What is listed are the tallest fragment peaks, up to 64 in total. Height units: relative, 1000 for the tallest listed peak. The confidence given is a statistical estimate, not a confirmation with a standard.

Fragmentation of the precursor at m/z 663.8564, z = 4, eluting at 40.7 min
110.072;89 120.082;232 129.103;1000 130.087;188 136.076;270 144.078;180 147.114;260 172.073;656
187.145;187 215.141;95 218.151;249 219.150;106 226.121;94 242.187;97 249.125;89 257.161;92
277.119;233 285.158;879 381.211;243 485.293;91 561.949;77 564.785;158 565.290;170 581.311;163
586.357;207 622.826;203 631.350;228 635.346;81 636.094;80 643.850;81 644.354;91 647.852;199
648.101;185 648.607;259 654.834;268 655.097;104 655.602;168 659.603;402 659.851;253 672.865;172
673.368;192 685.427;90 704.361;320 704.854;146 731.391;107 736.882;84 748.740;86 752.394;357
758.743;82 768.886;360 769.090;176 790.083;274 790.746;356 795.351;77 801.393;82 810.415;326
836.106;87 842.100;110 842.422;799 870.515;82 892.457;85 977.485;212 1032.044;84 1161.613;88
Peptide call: NGIIKTDKVFEVM(ox)LATDRSHYAK 99%
Precursor mass error: +8.4 ppm; Cleavages seen: 15 of 22; Protein: Protein-L-isoaspartate(D-aspartate) O-methyltransferase (PCMT1, P22061); Species: Homo sapiens
Identified fragments:
110.072 immonium H
120.082 immonium F
129.103 y1-H2O
130.087 y1-NH3
136.076 immonium Y
144.078 a2
147.114 y1
172.073 b2
218.151 y2
242.187 internal IK
249.125 internal FE-CO
257.161 a3
277.119 internal FE
285.158 b3
381.211 y3
485.293 b9^2
561.949 y14^3
581.311 y10^2
622.826 y11-CH4SO^2
631.350 b17^3
635.346 y22^4
647.852 precursor-CH4SO^4
648.101 precursor-CH4SO^4 isotope
654.834 y11^2
659.603 precursor-NH3^4
659.851 precursor-NH3^4 isotope
704.361 y12^2
736.882 y13-CH4SO^2
752.394 y19^3
768.886 y13^2
790.083 y20^3
810.415 y14-CH4SO^2
836.106 b22^3
842.422 y14^2
870.515 b8
977.485 y8
1161.613 y10

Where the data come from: Sampled organism(s): Homo sapiens. The proteins were cleaved with trypsin. The fragments were produced by HCD.